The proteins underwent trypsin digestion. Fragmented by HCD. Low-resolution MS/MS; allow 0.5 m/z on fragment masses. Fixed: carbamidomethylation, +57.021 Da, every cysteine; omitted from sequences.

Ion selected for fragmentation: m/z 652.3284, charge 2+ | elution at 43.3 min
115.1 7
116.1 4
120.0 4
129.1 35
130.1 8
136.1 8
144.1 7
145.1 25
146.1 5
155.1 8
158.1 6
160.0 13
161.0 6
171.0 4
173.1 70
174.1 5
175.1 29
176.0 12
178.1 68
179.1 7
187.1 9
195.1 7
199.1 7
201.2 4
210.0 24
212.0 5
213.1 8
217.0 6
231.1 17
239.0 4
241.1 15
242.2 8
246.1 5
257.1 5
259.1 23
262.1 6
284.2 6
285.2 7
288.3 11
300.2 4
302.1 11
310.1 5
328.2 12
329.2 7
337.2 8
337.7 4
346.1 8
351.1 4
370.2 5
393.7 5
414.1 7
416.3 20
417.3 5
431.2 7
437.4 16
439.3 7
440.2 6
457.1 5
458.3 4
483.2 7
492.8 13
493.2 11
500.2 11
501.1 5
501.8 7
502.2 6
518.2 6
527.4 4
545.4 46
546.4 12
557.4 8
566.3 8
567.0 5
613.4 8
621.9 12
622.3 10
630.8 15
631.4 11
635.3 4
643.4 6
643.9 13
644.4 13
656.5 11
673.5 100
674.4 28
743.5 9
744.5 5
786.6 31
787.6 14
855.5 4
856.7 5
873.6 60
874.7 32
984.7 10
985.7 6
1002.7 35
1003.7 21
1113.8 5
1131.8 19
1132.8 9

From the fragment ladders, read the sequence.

With a charge of 2+, the precursor at m/z 652.3284 amounts to 1302.642 Da as a neutral molecule.

y-ion ladder, read starting at the C-terminus, from H2O plus a proton (19.018):
y1 175.1: +156.1 = R
y2 288.3: +113.2 = L/I
y3 416.3: +128.0 = K/Q
y4 545.4: +129.1 = E
y5 673.5: +128.1 = K/Q
y6 786.6: +113.1 = L/I
y7 873.6: +87.0 = S
y8 1002.7: +129.1 = E
y9 1131.8: +129.1 = E
Gap between the last y ion and the whole peptide (MH+): 171.8 = a gap that could be A + T, or D + G

Reading the b ions from the N-terminus, with a proton (1.007) as the start:
b? 173.1: +172.1 = a gap that could be A + T, or D + G
b? 302.1: +129.0 = E
b? 431.2: +129.1 = E
b? 631.4: +200.2 = a gap that could be A + E, or L/I + S, or T + V

Combined: <172.1>EESL(K/Q)E(K/Q)LR. These steps give only the mass of each gap. L is written for L/I.

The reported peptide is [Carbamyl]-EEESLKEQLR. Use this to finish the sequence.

172.1: [Carbamyl]-E, 172.048 by calculation
The peptide's calculated mass is 1302.642 Da.

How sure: highly likely
Ion assignments:
mz,ion
145.1,a1
173.1,b1
175.1,y1
284.2,b2-H2O
288.3,y2
302.1,b2
416.3,y3
417.3,y3 iso1
431.2,b3
437.4,y7++
500.2,b4-H2O
501.1,b4-H2O iso1
527.4,y4-H2O
545.4,y4
546.4,y4 iso1
631.4,b5
656.5,y5-NH3
673.5,y5
674.4,y5 iso1
786.6,y6
787.6,y6 iso1
855.5,y7-H2O
856.7,y7-NH3
873.6,y7
874.7,y7 iso1
1002.7,y8
1003.7,y8 iso1
1131.8,y9
1132.8,y9 iso1